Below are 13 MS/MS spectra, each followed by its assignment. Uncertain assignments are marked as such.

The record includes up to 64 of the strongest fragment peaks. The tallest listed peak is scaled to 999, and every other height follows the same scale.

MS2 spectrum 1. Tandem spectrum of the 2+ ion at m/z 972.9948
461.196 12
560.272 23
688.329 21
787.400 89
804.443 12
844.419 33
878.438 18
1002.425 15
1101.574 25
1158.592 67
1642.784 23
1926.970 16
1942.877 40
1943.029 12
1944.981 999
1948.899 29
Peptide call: SPFEVQVGPEAGMQK[hydroxyisobutyryl]VR
How sure: 0.35
Competing matches: anything else, probability 0.65
Annotation:
461.196 12 ?
560.272 23 b5+
688.329 21 b6+
787.400 89 b7+
804.443 12 y6+
844.419 33 b8+
878.438 18 ?
1002.425 15 ?
1101.574 25 y9+
1158.592 67 y10+
1642.784 23 ?
1926.970 16 ?
1942.877 40 ?
1943.029 12 ?
1944.981 999 precursor+
1948.899 29 ?

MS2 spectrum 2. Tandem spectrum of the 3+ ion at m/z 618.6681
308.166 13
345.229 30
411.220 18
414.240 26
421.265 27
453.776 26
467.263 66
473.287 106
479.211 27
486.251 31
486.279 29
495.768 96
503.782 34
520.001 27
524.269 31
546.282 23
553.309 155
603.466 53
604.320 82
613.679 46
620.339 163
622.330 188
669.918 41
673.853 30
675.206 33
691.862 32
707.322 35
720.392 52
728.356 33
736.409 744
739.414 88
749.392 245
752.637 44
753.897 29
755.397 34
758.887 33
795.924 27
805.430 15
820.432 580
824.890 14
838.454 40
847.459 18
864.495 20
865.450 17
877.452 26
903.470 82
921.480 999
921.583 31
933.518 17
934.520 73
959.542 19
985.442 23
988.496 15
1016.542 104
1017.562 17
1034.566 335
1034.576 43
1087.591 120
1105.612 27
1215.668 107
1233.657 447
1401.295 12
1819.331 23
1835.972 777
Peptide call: AVHISNPK[hydroxyisobutyryl]TAEFQVAR
How sure: 0.90
Elemental formula: C82H132N24O25
Calculated mass: 1852.9795 Da
Stretches of unproven order: A1-H3, I4-S5, P7-K8, E11-F12, V14-R16
Annotation:
308.166 13 b3+
345.229 30 y3+
411.220 18 ?
414.240 26 ?
421.265 27 ?
453.776 26 ?
467.263 66 b8++
473.287 106 y4+
479.211 27 ?
486.251 31 ?
486.279 29 ?
495.768 96 ?
503.782 34 ?
520.001 27 ?
524.269 31 ?
546.282 23 ?
553.309 155 b10++
603.466 53 ?
604.320 82 b6-H2O+
613.679 46 ?
620.339 163 ?
622.330 188 b6+
669.918 41 ?
673.853 30 y11++
675.206 33 ?
691.862 32 ?
707.322 35 ?
720.392 52 ?
728.356 33 ?
736.409 744 ?
739.414 88 ?
749.392 245 y6+
752.637 44 ?
753.897 29 ?
755.397 34 b13++
758.887 33 ?
795.924 27 b14-H2O++
805.430 15 ?
820.432 580 y7+
824.890 14 ?
838.454 40 ?
847.459 18 ?
864.495 20 ?
865.450 17 ?
877.452 26 ?
903.470 82 y8-H2O+
921.480 999 y8+
921.583 31 ?
933.518 17 b8+
934.520 73 ?
959.542 19 ?
985.442 23 ?
988.496 15 ?
1016.542 104 b9-H2O+
1017.562 17 ?
1034.566 335 b9+
1034.576 43 ?
1087.591 120 b10-H2O+
1105.612 27 b10+
1215.668 107 ?
1233.657 447 ?
1401.295 12 ?
1819.331 23 ?
1835.972 777 ?

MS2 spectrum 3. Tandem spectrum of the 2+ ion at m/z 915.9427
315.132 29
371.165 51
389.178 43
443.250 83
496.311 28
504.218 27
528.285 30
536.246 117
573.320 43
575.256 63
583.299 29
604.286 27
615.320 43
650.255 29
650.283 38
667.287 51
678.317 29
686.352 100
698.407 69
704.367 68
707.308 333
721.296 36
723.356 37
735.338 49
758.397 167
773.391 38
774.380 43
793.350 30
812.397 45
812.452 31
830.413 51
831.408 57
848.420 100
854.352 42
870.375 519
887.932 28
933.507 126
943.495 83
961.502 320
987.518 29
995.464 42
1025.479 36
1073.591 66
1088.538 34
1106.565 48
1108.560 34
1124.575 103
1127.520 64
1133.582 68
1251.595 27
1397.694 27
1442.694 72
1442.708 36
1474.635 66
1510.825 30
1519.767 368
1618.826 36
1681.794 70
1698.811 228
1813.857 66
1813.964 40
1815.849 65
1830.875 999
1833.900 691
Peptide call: ILMTSSASGIYGNFGQAN
How sure: 0.90
Elemental formula: C79H123N21O27S
Calculated mass: 1829.8618 Da
Stretches of unproven order: I1-A7, S8-G9, G15-A17
Annotation:
315.132 29 y3-NH3+
371.165 51 y4-H2O+
389.178 43 y4+
443.250 83 ?
496.311 28 ?
504.218 27 ?
528.285 30 b5-H2O+
536.246 117 y5+
573.320 43 ?
575.256 63 ?
583.299 29 ?
604.286 27 ?
615.320 43 b6-H2O+
650.255 29 ?
650.283 38 y6+
667.287 51 ?
678.317 29 ?
686.352 100 b7-H2O+
698.407 69 ?
704.367 68 b7+
707.308 333 y7+
721.296 36 ?
723.356 37 ?
735.338 49 ?
758.397 167 ?
773.391 38 b8-H2O+
774.380 43 ?
793.350 30 ?
812.397 45 ?
812.452 31 ?
830.413 51 b9-H2O+
831.408 57 ?
848.420 100 b9+
854.352 42 ?
870.375 519 y8+
887.932 28 ?
933.507 126 a10+
943.495 83 b10-H2O+
961.502 320 b10+
987.518 29 ?
995.464 42 ?
1025.479 36 ?
1073.591 66 ?
1088.538 34 ?
1106.565 48 b11-H2O+
1108.560 34 ?
1124.575 103 b11+
1127.520 64 y11+
1133.582 68 ?
1251.595 27 ?
1397.694 27 ?
1442.694 72 b14+
1442.708 36 ?
1474.635 66 ?
1510.825 30 ?
1519.767 368 ?
1618.826 36 ?
1681.794 70 b17-NH3+
1698.811 228 b17+
1813.857 66 ?
1813.964 40 ?
1815.849 65 ?
1830.875 999 precursor+
1833.900 691 ?

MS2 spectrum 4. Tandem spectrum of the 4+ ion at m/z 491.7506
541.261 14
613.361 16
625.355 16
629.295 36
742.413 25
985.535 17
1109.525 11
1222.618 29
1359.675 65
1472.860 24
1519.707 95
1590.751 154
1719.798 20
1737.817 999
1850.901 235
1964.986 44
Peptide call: LIFAC[Carbamidomethyl]HEK[hydroxyisobutyryl]LHENNPR
How sure: 0.85
Competing matches: anything else, probability 0.15
Elemental formula: C86H134N26O25S
Calculated mass: 1962.9734 Da
Stretches of unproven order: E7-H10, E11-R15
Annotation:
541.261 14 ?
613.361 16 ?
625.355 16 ?
629.295 36 y5+
742.413 25 ?
985.535 17 ?
1109.525 11 ?
1222.618 29 y9+
1359.675 65 y10+
1472.860 24 ?
1519.707 95 y11+
1590.751 154 y12+
1719.798 20 y13-H2O+
1737.817 999 y13+
1850.901 235 y14+
1964.986 44 ?

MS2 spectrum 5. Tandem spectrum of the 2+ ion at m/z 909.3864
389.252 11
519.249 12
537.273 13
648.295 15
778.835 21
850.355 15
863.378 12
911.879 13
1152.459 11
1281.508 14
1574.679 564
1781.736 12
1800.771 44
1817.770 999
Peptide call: ENPPVEDSSDEDDK[hydroxyisobutyryl]R
How sure: 0.40
Competing matches: anything else, probability 0.60
Annotation:
389.252 11 y2+
519.249 12 b5-H2O+
537.273 13 b5+
648.295 15 b6-H2O+
778.835 21 y13-H2O++
850.355 15 b8-H2O+
863.378 12 y6+
911.879 13 ?
1152.459 11 y9+
1281.508 14 y10+
1574.679 564 y13+
1781.736 12 ?
1800.771 44 ?
1817.770 999 precursor+

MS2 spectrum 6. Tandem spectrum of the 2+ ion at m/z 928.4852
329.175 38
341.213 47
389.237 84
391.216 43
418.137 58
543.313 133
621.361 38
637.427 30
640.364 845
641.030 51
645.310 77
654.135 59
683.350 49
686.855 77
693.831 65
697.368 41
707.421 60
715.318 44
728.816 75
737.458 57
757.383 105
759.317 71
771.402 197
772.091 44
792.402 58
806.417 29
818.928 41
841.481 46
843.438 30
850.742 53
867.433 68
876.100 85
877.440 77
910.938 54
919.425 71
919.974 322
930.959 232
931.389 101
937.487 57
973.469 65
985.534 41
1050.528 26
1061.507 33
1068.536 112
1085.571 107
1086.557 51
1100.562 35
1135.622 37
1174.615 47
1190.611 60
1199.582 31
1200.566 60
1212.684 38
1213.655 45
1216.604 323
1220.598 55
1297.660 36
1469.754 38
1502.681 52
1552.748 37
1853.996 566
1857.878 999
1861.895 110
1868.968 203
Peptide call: IIEQC[Carbamidomethyl]LNK[hydroxyisobutyryl]MPPGEIK
How sure: 0.90
Elemental formula: C81H138N20O25S2
Calculated mass: 1854.9583 Da
Stretches of unproven order: I1-Q4, P11-G12, E13-K15
Annotation:
329.175 38 ?
341.213 47 ?
389.237 84 y3+
391.216 43 ?
418.137 58 internal-EQC[Carbamidomethyl]
543.313 133 y5+
621.361 38 ?
637.427 30 ?
640.364 845 y6+
641.030 51 ?
645.310 77 ?
654.135 59 ?
683.350 49 ?
686.855 77 y11++
693.831 65 ?
697.368 41 ?
707.421 60 ?
715.318 44 ?
728.816 75 ?
737.458 57 ?
757.383 105 b6+
759.317 71 ?
771.402 197 y7+
772.091 44 ?
792.402 58 ?
806.417 29 ?
818.928 41 ?
841.481 46 ?
843.438 30 ?
850.742 53 ?
867.433 68 ?
876.100 85 ?
877.440 77 ?
910.938 54 ?
919.425 71 ?
919.974 322 precursor-NH3++
930.959 232 ?
931.389 101 ?
937.487 57 ?
973.469 65 ?
985.534 41 y8+
1050.528 26 ?
1061.507 33 ?
1068.536 112 b8-NH3+
1085.571 107 b8+
1086.557 51 ?
1100.562 35 ?
1135.622 37 ?
1174.615 47 ?
1190.611 60 ?
1199.582 31 b9-NH3+
1200.566 60 ?
1212.684 38 y10+
1213.655 45 ?
1216.604 323 b9+
1220.598 55 ?
1297.660 36 ?
1469.754 38 ?
1502.681 52 ?
1552.748 37 ?
1853.996 566 ?
1857.878 999 ?
1861.895 110 ?
1868.968 203 ?

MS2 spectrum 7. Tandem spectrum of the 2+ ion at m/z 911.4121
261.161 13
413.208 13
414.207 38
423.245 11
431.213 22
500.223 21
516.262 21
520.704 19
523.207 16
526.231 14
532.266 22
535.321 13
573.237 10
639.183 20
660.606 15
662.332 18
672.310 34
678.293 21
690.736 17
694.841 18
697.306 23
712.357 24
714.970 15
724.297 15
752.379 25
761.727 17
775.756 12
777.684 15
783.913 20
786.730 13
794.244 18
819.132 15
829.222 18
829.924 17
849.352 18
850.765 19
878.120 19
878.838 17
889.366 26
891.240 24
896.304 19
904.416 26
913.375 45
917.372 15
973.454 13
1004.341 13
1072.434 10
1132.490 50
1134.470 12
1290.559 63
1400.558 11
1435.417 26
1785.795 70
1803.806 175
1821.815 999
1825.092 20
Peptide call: ETK[Lactyl]TGTC[Carbamidomethyl]GYC[Carbamidomethyl]GLQFK
How sure: 0.40
Competing matches: anything else, probability 0.60
Annotation:
261.161 13 ?
413.208 13 b3-H2O+
414.207 38 ?
423.245 11 ?
431.213 22 b3+
500.223 21 ?
516.262 21 ?
520.704 19 ?
523.207 16 ?
526.231 14 ?
532.266 22 b4+
535.321 13 y4+
573.237 10 ?
639.183 20 ?
660.606 15 ?
662.332 18 ?
672.310 34 b6-H2O+
678.293 21 ?
690.736 17 ?
694.841 18 ?
697.306 23 ?
712.357 24 ?
714.970 15 ?
724.297 15 ?
752.379 25 y6+
761.727 17 ?
775.756 12 ?
777.684 15 ?
783.913 20 ?
786.730 13 ?
794.244 18 ?
819.132 15 ?
829.222 18 ?
829.924 17 ?
849.352 18 ?
850.765 19 ?
878.120 19 ?
878.838 17 ?
889.366 26 b8-H2O+
891.240 24 ?
896.304 19 ?
904.416 26 ?
913.375 45 ?
917.372 15 ?
973.454 13 ?
1004.341 13 ?
1072.434 10 ?
1132.490 50 y9+
1134.470 12 ?
1290.559 63 y11+
1400.558 11 b12+
1435.417 26 ?
1785.795 70 ?
1803.806 175 ?
1821.815 999 precursor+
1825.092 20 ?

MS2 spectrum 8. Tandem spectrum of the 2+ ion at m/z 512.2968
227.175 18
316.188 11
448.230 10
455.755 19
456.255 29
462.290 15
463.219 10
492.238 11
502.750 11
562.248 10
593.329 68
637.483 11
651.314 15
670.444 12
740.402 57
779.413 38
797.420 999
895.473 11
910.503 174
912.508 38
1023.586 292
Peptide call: ILGFMK[hydroxyisobutyryl]TK
How sure: 0.80
Competing matches: ILGFMKTK[hydroxyisobutyryl], probability 0.10; anything else, probability 0.10
Localization is not certain.
Annotation (best match):
227.175 18 b2+
316.188 11 internal-K[hydroxyisobutyryl]T
448.230 10 ?
455.755 19 y7++
456.255 29 ?
462.290 15 y3+
463.219 10 ?
492.238 11 ?
502.750 11 ?
562.248 10 ?
593.329 68 y4+
637.483 11 ?
651.314 15 ?
670.444 12 ?
740.402 57 y5+
779.413 38 y6-H2O+
797.420 999 y6+
895.473 11 ?
910.503 174 y7+
912.508 38 ?
1023.586 292 precursor+

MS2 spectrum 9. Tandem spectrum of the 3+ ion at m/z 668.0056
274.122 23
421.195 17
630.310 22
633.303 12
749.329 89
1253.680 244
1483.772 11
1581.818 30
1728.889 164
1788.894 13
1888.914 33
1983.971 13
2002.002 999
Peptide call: IC[Carbamidomethyl]FVNDPRPQHK[hydroxyisobutyryl]YNK
How sure: 0.35
Competing matches: anything else, probability 0.65
Annotation:
274.122 23 b2+
421.195 17 b3+
630.310 22 y14+++
633.303 12 ?
749.329 89 b6+
1253.680 244 y9+
1483.772 11 ?
1581.818 30 y12+
1728.889 164 y13+
1788.894 13 ?
1888.914 33 y14+
1983.971 13 ?
2002.002 999 precursor+

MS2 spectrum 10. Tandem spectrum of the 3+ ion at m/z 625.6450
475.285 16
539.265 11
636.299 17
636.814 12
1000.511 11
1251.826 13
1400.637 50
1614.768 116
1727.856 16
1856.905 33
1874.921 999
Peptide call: FLK[hydroxyisobutyryl]EAGHGSDKEDISR
How sure: 0.40
Competing matches: anything else, probability 0.60
Annotation:
475.285 16 b3+
539.265 11 ?
636.299 17 y12++
636.814 12 ?
1000.511 11 ?
1251.826 13 ?
1400.637 50 y13+
1614.768 116 y14+
1727.856 16 y15+
1856.905 33 ?
1874.921 999 precursor+

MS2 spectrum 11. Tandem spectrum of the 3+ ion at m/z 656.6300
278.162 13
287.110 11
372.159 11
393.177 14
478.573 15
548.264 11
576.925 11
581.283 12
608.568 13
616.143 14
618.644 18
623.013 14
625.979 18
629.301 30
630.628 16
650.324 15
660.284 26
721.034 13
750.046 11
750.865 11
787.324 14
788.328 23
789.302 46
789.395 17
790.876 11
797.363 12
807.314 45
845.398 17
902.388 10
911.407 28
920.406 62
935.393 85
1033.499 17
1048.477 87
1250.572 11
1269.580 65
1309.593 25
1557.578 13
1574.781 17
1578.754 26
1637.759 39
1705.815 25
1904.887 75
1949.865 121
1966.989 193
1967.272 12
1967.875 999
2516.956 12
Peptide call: M[Oxidation]DQDK[hydroxyisobutyryl]SIIFEEHMDK
How sure: 0.35
Competing matches: anything else, probability 0.65
Annotation:
278.162 13 ?
287.110 11 ?
372.159 11 ?
393.177 14 y3+
478.573 15 ?
548.264 11 ?
576.925 11 ?
581.283 12 y9++
608.568 13 ?
616.143 14 ?
618.644 18 ?
623.013 14 ?
625.979 18 ?
629.301 30 ?
630.628 16 ?
650.324 15 ?
660.284 26 ?
721.034 13 ?
750.046 11 ?
750.865 11 ?
787.324 14 ?
788.328 23 y6+
789.302 46 b6-H2O+
789.395 17 y12++
790.876 11 ?
797.363 12 ?
807.314 45 b6+
845.398 17 ?
902.388 10 b7-H2O+
911.407 28 ?
920.406 62 b7+
935.393 85 y7+
1033.499 17 b8+
1048.477 87 y8+
1250.572 11 ?
1269.580 65 ?
1309.593 25 b10+
1557.578 13 ?
1574.781 17 ?
1578.754 26 ?
1637.759 39 ?
1705.815 25 y13+
1904.887 75 ?
1949.865 121 ?
1966.989 193 ?
1967.272 12 ?
1967.875 999 precursor+
2516.956 12 ?

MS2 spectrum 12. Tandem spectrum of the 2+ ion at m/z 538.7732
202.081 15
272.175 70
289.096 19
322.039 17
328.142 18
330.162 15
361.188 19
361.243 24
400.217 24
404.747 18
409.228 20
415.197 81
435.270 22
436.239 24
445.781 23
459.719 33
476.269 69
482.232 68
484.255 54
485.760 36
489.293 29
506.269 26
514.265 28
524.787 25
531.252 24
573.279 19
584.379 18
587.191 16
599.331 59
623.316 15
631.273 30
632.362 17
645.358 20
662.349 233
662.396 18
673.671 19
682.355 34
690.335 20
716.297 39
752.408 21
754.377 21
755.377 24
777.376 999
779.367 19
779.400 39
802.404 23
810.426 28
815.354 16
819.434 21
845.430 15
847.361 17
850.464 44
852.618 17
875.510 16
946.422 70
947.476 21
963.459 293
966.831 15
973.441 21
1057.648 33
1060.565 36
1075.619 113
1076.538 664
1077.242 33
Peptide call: LWDWDK[hydroxyisobutyryl]K
How sure: 0.60
Competing matches: LWDWDKK[hydroxyisobutyryl], probability 0.30
Localization is not certain.
Annotation (best match):
202.081 15 ?
272.175 70 a2+
289.096 19 ?
322.039 17 ?
328.142 18 ?
330.162 15 ?
361.188 19 ?
361.243 24 y2+
400.217 24 ?
404.747 18 ?
409.228 20 ?
415.197 81 b3+
435.270 22 ?
436.239 24 ?
445.781 23 ?
459.719 33 ?
476.269 69 y3+
482.232 68 y6++
484.255 54 ?
485.760 36 ?
489.293 29 ?
506.269 26 ?
514.265 28 ?
524.787 25 ?
531.252 24 ?
573.279 19 ?
584.379 18 ?
587.191 16 ?
599.331 59 ?
623.316 15 ?
631.273 30 internal-DWDK[hydroxyisobutyryl]
632.362 17 ?
645.358 20 ?
662.349 233 y4+
662.396 18 ?
673.671 19 ?
682.355 34 ?
690.335 20 ?
716.297 39 b5+
752.408 21 ?
754.377 21 ?
755.377 24 ?
777.376 999 y5+
779.367 19 ?
779.400 39 ?
802.404 23 ?
810.426 28 ?
815.354 16 ?
819.434 21 ?
845.430 15 ?
847.361 17 ?
850.464 44 ?
852.618 17 ?
875.510 16 ?
946.422 70 y6-NH3+
947.476 21 ?
963.459 293 y6+
966.831 15 ?
973.441 21 ?
1057.648 33 ?
1060.565 36 ?
1075.619 113 ?
1076.538 664 precursor+
1077.242 33 ?

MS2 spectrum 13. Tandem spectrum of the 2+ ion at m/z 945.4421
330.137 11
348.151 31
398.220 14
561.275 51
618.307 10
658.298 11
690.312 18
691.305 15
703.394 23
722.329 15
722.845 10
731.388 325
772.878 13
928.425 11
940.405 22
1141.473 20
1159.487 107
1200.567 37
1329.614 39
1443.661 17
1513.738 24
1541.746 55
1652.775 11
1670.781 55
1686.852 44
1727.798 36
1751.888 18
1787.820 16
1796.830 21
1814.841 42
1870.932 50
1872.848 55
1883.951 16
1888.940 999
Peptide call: HFLYGLPNEEQ[Deamidated]GGVQGSG
How sure: 0.90
Elemental formula: C83H120N22O29
Calculated mass: 1888.8592 Da
Stretches of unproven order: H1-L3, P7-E10
Annotation:
330.137 11 y4-H2O+
348.151 31 y4+
398.220 14 b3+
561.275 51 b4+
618.307 10 b5+
658.298 11 ?
690.312 18 y8+
691.305 15 ?
703.394 23 a6+
722.329 15 b13++
722.845 10 ?
731.388 325 b6+
772.878 13 ?
928.425 11 ?
940.405 22 ?
1141.473 20 y12-H2O+
1159.487 107 y12+
1200.567 37 b10+
1329.614 39 b11+
1443.661 17 b13+
1513.738 24 ?
1541.746 55 ?
1652.775 11 b15-H2O+
1670.781 55 b15+
1686.852 44 ?
1727.798 36 b16+
1751.888 18 ?
1787.820 16 ?
1796.830 21 b17-H2O+
1814.841 42 b17+
1870.932 50 ?
1872.848 55 ?
1883.951 16 ?
1888.940 999 ?

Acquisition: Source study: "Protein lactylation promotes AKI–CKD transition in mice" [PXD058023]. This sample is of Mus musculus origin. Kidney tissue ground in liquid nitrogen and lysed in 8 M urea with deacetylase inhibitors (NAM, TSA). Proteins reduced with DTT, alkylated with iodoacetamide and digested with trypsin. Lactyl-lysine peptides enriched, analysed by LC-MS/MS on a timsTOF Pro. The sample was digested using trypsin. Run on timsTOF Pro. Processing: isotope clusters collapsed and converted to charge 1; other peaks left as measured.